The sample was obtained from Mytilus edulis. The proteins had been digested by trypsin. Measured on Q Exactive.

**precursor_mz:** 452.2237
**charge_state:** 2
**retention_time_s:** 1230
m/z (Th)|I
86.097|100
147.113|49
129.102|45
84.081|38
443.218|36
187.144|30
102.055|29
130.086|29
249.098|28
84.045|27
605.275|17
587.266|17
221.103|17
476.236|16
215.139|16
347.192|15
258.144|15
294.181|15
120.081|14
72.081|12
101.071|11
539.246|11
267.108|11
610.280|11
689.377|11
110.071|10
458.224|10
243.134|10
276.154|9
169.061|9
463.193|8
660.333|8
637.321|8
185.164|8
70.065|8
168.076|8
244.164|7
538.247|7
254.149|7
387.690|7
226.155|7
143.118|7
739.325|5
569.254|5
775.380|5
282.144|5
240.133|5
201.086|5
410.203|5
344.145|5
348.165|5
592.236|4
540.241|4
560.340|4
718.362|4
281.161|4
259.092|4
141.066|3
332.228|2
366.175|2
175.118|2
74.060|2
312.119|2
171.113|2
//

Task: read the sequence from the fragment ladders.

The neutral mass calculated from the precursor m/z 452.2237 and charge 2+ is 902.433 Da.

y ladder (C-terminus first), start = water + proton (19.018):
y1 147.113: +128.095 = K
y2 276.154: +129.041 = E
y3 347.192: +71.038 = A
y4 476.236: +129.044 = E
y5 605.275: +129.039 = E
y6 718.362: +113.087 = L/I
y7 775.380: +57.018 = G
From the final y ion to the full peptide (MH+): 128.06 = Q

Peptide matched to the spectrum: QGLEEAEK, computed mass 902.435 Da. The mass differences alone cannot distinguish L from I.

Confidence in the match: near certain
Peak assignments:
84.05: imm. E-H2O
84.08: imm. K-NH3
86.10: imm. L/I
101.07: a1
102.06: imm. E
129.10: y1-H2O
130.09: y1-NH3
143.12: internal GL-CO
147.11: y1
168.08: b2-H2O
169.06: b2-NH3
171.11: internal GL
201.09: internal EA
215.14: internal LE-CO
243.13: internal LE
258.14: y2-H2O
259.09: internal EE
276.15: y2
281.16: b3-H2O
282.14: b3-NH3
347.19: y3
410.20: b4-H2O
443.22: precursor-H2O++
458.22: y4-H2O
476.24: y4
539.25: b5-H2O
587.27: y5-H2O
605.28: y5
610.28: b6-H2O
718.36: y6
739.33: b7-H2O
775.38: y7